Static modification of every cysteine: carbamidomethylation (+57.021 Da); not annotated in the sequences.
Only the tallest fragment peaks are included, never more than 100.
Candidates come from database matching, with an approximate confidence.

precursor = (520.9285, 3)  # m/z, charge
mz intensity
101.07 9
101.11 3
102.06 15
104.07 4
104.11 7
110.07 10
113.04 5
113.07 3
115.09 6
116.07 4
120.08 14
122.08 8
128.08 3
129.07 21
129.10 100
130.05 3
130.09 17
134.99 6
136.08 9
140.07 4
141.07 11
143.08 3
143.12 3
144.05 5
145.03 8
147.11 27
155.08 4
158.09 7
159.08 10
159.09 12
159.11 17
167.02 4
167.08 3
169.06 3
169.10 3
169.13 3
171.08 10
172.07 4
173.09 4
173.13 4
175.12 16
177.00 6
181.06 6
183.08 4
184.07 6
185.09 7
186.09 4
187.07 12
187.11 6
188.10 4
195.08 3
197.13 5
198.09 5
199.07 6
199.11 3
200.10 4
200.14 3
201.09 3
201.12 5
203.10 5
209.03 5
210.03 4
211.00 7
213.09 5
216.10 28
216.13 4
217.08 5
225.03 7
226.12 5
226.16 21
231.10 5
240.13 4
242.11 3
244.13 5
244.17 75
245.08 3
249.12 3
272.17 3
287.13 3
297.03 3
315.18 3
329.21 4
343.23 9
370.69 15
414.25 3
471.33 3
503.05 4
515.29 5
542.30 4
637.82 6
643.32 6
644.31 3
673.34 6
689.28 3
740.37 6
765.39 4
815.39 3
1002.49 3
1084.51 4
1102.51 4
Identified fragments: 147.11 = y1 +K, 244.17 = y2 +P, 343.23 = y3 +V, 471.33 = y4 +K, 329.21 = y5++ +W, 1002.49 = y8 +DDD, 637.82 = y11++ +GSK, 673.34 = y12++ +A, 216.10 = b2 +TN, 287.13 = b3 +A, 129.10 = y1-H2O, 130.09 = y1-NH3, 226.16 = y2-H2O, 198.09 = b2-H2O, 199.07 = b2-NH3, 188.10 = a2, 414.25 = int(WKV), 101.11 = imm K, 159.09 = imm W
Proposed peptide: TNAGSKDDDWKVPK [very high]
PTMs: none | Precursor error: +3.6 ppm | Explained intensity: 42% | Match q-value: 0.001 | Observed mass: 1559.764 Da | Residues whose order the peaks leave open: T1-N2, G4-K6

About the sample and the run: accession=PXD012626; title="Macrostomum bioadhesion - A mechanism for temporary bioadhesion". The sample was obtained from Macrostomum lignano. Recorded for this sample: strain: DV1. enzyme=trypsin. Instrument: Q Exactive, HCD.